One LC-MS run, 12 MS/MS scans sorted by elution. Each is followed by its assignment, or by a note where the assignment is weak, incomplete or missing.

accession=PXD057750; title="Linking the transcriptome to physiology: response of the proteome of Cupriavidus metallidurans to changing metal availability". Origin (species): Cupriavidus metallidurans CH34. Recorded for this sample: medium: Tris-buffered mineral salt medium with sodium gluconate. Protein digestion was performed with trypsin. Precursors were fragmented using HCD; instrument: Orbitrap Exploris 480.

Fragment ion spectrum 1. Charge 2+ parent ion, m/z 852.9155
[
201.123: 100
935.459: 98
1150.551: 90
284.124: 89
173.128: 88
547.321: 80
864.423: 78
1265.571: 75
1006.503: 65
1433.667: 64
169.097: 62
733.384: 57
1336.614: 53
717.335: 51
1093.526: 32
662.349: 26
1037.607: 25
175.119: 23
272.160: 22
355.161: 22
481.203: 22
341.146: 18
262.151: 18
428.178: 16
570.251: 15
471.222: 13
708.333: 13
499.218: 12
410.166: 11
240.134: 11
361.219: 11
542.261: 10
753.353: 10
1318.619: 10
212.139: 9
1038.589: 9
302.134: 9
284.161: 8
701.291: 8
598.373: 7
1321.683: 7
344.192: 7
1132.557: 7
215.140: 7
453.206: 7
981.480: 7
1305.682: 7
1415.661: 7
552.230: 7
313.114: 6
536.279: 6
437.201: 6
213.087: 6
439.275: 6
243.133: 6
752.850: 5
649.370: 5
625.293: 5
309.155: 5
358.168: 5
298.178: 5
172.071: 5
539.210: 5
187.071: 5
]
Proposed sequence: SLAPADGSAAMADSVVSR
Confidence: near certain, 99%
Annotated peaks:
- 201.12: b(2)
- 935.46: y(9)
- 1150.55: y(12)
- 284.12: int. PAD
- 173.13: a(2)
- 547.32: y(5)
- 864.42: y(8)
- 1265.57: y(13)
- 1006.50: y(10)
- 1433.67: y(15)
- 169.10: int. AP
- 733.38: y(7)
- 1336.61: y(14)
- 717.34: y(15)++
- 1093.53: y(11)
- 662.35: y(6)
- 175.12: y(1)
- 272.16: b(3)
- 355.16: int. APAD
- 341.15: int. PADG
- 262.15: y(2)
- 428.18: int. PADGS
- 708.33: y(15)-H2O++
- 240.13: int. APA
- 361.22: y(3)
- 753.35: y(16)++ 13C
- 302.13: int. DSV
- 344.19: y(3)-NH3
- 1415.66: y(15)-H2O
- 752.85: y(16)++
- 187.07: int. AD

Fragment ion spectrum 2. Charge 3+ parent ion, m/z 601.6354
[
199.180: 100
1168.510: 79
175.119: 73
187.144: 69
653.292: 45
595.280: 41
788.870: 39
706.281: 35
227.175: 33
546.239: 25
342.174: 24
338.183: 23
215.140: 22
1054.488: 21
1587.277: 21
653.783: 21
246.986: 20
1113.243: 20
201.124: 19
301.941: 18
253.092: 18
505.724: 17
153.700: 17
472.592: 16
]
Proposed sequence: LITGIHN(+0.98)EDTIEQYR
Confidence: very likely, 85%
Annotated peaks:
- 199.18: a(2)
- 1168.51: y(9)
- 175.12: y(1)
- 187.14: int. IT-CO
- 653.29: y(10)++
- 595.28: y(4)
- 788.87: y(13)++
- 227.18: b(2)
- 338.18: y(2)
- 215.14: int. IT
- 253.09: int. HN(+0.98)

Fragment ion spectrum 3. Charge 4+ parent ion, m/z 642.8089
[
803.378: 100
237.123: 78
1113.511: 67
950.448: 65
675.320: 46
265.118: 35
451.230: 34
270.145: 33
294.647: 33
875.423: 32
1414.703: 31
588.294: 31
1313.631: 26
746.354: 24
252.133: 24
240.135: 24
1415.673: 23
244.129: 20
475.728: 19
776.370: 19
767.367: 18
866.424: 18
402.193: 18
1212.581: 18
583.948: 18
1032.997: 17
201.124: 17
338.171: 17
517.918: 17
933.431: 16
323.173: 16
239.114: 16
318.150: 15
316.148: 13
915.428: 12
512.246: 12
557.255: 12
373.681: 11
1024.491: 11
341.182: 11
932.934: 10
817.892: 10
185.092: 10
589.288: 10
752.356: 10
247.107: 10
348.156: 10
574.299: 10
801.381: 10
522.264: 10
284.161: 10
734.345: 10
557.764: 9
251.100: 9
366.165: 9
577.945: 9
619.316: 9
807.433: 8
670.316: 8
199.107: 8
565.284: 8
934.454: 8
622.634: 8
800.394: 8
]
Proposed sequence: APATYTVDPTHTTVYFGASHFER
Confidence: near certain, 99%
Annotated peaks:
- 803.38: y(7)
- 237.12: int. TY-CO
- 1113.51: y(9)
- 950.45: y(8)
- 675.32: y(5)
- 265.12: int. TY
- 451.23: y(3)
- 270.15: int. PAT
- 294.65: y(4)++
- 875.42: y(15)++
- 588.29: y(4)
- 1313.63: y(11)
- 746.35: y(6)
- 252.13: int. PAT-H2O
- 240.14: b(3)
- 475.73: y(8)++
- 776.37: y(13)++
- 767.37: y(13)-H2O++
- 866.42: y(15)-H2O++
- 402.19: y(7)++
- 1212.58: y(10)
- 583.95: y(15)+++
- 1033.00: y(18)++
- 201.12: int. TV
- 517.92: y(13)+++
- 933.43: y(8)-NH3
- 323.17: b(4)-H2O
- 239.11: int. TH
- 316.15: int. TVD
- 557.26: y(9)++
- 373.68: y(6)++
- 1024.49: y(18)-NH3++
- 341.18: b(4)
- 932.93: y(16)++
- 817.89: y(14)-H2O++
- 247.11: int. TY-H2O
- 348.16: int. TYT-H2O
- 801.38: b(8)-H2O
- 366.17: int. TYT
- 199.11: int. PT

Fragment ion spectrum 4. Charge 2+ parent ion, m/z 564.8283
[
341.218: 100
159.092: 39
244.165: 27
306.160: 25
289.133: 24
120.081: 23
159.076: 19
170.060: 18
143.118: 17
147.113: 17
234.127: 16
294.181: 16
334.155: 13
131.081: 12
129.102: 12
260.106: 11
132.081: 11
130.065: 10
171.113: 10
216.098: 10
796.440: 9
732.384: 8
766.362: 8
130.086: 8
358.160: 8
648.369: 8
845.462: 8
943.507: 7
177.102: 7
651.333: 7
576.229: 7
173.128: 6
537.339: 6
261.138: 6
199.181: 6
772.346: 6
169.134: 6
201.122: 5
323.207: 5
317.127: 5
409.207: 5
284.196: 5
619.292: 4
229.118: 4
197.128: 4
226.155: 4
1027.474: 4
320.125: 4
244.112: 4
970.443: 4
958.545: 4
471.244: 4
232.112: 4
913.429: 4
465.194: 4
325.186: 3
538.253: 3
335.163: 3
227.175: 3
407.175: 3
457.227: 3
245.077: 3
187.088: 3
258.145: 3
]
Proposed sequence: AVILLDEVEK
Confidence: very likely, 85%
Annotated peaks:
- 143.12: a(2)
- 147.11: y(1)
- 129.10: y(1)-H2O
- 171.11: b(2)
- 732.38: y(6)
- 130.09: y(1)-NH3
- 845.46: y(7)
- 284.20: b(3)
- 619.29: y(5)
- 958.55: y(8)
- 258.15: y(2)-H2O

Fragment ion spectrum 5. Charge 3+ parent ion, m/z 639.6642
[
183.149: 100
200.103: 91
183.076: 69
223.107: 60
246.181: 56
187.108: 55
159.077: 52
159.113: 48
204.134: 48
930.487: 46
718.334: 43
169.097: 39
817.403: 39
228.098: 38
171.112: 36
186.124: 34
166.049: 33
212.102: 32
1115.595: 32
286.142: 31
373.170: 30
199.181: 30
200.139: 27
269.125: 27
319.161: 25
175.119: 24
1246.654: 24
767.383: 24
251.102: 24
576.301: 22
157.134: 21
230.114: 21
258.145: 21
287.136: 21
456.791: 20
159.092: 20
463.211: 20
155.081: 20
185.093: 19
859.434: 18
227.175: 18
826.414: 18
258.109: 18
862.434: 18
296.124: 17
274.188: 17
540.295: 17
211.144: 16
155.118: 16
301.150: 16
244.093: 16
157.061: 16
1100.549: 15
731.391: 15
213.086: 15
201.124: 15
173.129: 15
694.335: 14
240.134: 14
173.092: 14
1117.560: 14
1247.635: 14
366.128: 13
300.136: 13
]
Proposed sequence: AQSVADVMK(+57.02)LVNENDVK
Confidence: likely, 75%
Annotated peaks:
- 200.10: b(2)
- 183.08: b(2)-NH3
- 246.18: y(2)
- 930.49: y(8)
- 718.33: y(6)
- 817.40: y(7)
- 1115.60: y(9)
- 373.17: int. SVAD
- 269.13: b(3)-H2O
- 1246.65: y(10)
- 258.15: int. SVA
- 287.14: b(3)
- 859.43: y(15)++
- 240.13: int. SVA-H2O

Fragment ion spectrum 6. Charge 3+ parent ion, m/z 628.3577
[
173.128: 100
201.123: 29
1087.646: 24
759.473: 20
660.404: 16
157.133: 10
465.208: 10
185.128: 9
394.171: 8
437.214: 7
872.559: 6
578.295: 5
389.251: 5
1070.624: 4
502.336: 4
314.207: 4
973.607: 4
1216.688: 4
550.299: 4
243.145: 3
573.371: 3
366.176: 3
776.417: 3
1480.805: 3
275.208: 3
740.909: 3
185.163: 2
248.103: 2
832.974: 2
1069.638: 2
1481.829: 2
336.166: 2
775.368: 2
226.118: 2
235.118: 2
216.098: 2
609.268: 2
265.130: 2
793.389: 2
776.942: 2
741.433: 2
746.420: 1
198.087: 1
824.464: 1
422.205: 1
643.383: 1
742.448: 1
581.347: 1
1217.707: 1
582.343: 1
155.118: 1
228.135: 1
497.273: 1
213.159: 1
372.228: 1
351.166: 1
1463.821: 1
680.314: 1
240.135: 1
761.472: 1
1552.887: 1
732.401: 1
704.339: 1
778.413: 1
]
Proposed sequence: unidentified

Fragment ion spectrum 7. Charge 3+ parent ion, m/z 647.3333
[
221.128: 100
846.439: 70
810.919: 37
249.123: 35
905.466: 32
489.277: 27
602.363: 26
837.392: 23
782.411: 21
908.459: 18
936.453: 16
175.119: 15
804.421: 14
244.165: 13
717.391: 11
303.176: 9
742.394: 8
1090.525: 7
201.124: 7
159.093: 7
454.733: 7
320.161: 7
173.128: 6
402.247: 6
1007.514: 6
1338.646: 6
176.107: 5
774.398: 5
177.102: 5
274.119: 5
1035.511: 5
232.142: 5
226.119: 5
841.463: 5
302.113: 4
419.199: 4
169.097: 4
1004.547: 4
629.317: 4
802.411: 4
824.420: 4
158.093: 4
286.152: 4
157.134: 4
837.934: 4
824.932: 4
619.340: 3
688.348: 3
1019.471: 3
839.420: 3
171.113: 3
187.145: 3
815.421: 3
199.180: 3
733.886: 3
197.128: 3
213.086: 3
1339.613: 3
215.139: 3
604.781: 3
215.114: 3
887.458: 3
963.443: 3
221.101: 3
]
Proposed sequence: no reliable match

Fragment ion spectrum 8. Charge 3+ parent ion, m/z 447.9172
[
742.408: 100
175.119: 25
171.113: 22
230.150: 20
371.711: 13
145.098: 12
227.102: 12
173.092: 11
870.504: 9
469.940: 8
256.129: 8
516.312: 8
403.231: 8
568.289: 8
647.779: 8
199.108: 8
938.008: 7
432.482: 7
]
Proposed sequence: PTATTKPEILDR
Confidence: near certain, 99%
Annotated peaks:
- 742.41: y(6)
- 175.12: y(1)
- 171.11: a(2)
- 230.15: int. TK
- 371.71: y(6)++
- 145.10: int. TA-CO
- 227.10: int. PE
- 173.09: int. TA
- 870.50: y(7)
- 516.31: y(4)
- 403.23: y(3)
- 199.11: b(2)

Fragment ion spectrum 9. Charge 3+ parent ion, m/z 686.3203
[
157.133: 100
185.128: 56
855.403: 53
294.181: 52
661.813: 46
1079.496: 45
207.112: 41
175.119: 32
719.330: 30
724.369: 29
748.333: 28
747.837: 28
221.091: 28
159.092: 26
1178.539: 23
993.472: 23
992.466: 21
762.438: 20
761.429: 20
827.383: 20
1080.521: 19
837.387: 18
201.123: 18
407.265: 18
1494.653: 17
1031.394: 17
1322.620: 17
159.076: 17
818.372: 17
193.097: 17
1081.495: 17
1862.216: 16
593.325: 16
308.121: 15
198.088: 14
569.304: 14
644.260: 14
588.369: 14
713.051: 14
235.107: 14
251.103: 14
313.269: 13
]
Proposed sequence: IAYGSAGN(+0.98)GSVSHMMGELFK
Confidence: very likely, 90%
Annotated peaks:
- 157.13: a(2)
- 185.13: b(2)
- 855.40: y(7)
- 294.18: y(2)
- 661.81: y(12)++
- 1079.50: y(9)
- 207.11: int. AY-CO
- 719.33: y(13)++
- 724.37: y(6)
- 748.33: y(14)++ 13C
- 747.84: y(14)++
- 221.09: int. YG
- 993.47: y(8) 13C
- 992.47: y(8)
- 407.27: y(3)
- 1322.62: y(12)
- 159.08: int. SA
- 193.10: int. YG-CO
- 593.33: y(5)
- 308.12: int. YGS
- 235.11: int. AY

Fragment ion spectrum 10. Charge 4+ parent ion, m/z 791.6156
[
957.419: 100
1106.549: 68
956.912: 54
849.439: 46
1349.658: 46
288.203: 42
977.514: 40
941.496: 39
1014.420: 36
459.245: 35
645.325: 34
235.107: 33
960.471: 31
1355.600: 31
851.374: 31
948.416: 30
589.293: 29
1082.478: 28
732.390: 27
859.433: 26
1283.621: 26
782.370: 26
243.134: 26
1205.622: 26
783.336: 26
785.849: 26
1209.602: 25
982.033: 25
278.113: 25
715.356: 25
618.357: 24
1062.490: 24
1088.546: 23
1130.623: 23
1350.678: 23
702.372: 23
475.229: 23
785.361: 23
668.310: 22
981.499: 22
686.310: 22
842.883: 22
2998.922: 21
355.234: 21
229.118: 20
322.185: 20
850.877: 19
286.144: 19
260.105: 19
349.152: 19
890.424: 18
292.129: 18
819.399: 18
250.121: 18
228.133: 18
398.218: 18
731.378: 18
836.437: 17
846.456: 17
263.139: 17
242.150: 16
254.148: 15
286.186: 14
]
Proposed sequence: EIVYLNYAAVDPDMTNSK(+57.02)C(+57.02)NYWHFR
Confidence: long shot, 35%
Annotated peaks:
- 957.42: y(14)++ 13C
- 956.91: y(14)++
- 1014.42: y(15)++
- 459.25: y(3)
- 645.33: y(4)
- 851.37: y(12)++ 13C
- 948.42: y(14)-NH3++
- 1082.48: y(7)
- 732.39: b(6)
- 243.13: b(2)
- 715.36: b(6)-NH3
- 618.36: b(5)
- 785.36: y(11)++
- 322.19: y(2)
- 850.88: y(12)++
- 349.15: int. NYA
- 242.15: int. AAV

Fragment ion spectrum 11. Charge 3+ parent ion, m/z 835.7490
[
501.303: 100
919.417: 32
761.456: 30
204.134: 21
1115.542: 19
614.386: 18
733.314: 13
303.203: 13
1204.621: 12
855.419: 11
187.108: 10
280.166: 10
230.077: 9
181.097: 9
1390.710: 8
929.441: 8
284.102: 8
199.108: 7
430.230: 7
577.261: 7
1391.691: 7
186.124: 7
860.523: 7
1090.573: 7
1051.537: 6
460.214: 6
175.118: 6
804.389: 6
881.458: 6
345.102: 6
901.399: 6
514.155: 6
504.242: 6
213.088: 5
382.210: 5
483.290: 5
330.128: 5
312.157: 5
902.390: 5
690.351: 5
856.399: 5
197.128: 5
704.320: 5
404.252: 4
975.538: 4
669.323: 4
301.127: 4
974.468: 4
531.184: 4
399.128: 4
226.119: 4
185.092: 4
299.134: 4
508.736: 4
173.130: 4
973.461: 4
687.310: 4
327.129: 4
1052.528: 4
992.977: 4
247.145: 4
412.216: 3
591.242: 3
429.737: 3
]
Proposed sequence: SVKDM(+15.99)INDPVWNN(+0.98)DVFLPTVGK
Confidence: very likely, 90%
Competing matches: SVKDM(+15.99)INDPVWN(+0.98)NDVFLPTVGK - long shot, 5%
The fragments leave the site open.
Annotated peaks under the best match:
- 501.30: y(5)
- 919.42: b(8)
- 761.46: y(7)
- 204.13: y(2)
- 1115.54: b(10)
- 614.39: y(6)
- 303.20: y(3)
- 1204.62: y(11)
- 855.42: b(8)-CH4SO
- 187.11: b(2)
- 230.08: int. ND
- 181.10: int. PT-H2O
- 1390.71: y(12)
- 199.11: int. PT
- 430.23: b(4)
- 577.26: b(5)
- 186.12: y(2)-H2O
- 860.52: y(8)
- 1090.57: y(10)
- 1051.54: b(10)-CH4SO
- 460.21: b(8)++
- 804.39: b(7)
- 345.10: int. NN(+0.98)D
- 901.40: b(8)-H2O
- 213.09: int. DP
- 483.29: y(5)-H2O
- 330.13: int. N(+0.98)DV
- 312.16: int. DPV
- 902.39: b(8)-NH3
- 690.35: b(6)
- 197.13: int. PV
- 404.25: y(4)
- 975.54: y(9)
- 301.13: int. WN
- 531.18: int. WNN(+0.98)D
- 185.09: int. DP-CO
- 508.74: b(9)++
- 327.13: int. NDP
- 247.15: int. VF
- 412.22: b(4)-H2O

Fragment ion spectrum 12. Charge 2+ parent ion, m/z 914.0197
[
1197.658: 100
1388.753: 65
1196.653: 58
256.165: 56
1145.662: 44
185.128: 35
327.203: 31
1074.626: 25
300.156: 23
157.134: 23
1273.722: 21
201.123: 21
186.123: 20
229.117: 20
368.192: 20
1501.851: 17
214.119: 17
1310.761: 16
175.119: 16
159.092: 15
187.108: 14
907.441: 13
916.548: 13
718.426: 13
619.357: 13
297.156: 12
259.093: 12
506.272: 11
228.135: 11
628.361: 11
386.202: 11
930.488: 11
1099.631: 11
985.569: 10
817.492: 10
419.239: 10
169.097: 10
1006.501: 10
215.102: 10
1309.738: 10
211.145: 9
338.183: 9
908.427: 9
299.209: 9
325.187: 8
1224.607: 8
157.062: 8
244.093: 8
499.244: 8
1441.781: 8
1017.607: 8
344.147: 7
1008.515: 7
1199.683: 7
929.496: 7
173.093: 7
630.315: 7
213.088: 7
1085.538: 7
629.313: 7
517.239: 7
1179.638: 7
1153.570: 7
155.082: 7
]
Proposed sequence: ALAALNQAGTVVVLSPFR
Confidence: very likely, 90%
Annotated peaks:
- 256.17: b(3)
- 1145.66: y(11)
- 185.13: b(2)
- 327.20: b(4)
- 1074.63: y(10)
- 157.13: a(2)
- 1273.72: y(12)
- 175.12: y(1)
- 718.43: y(6)
- 619.36: y(5)
- 506.27: y(4)
- 628.36: y(12)-H2O++
- 817.49: y(7)
- 419.24: y(3)
- 299.21: a(4)
- 1017.61: y(9)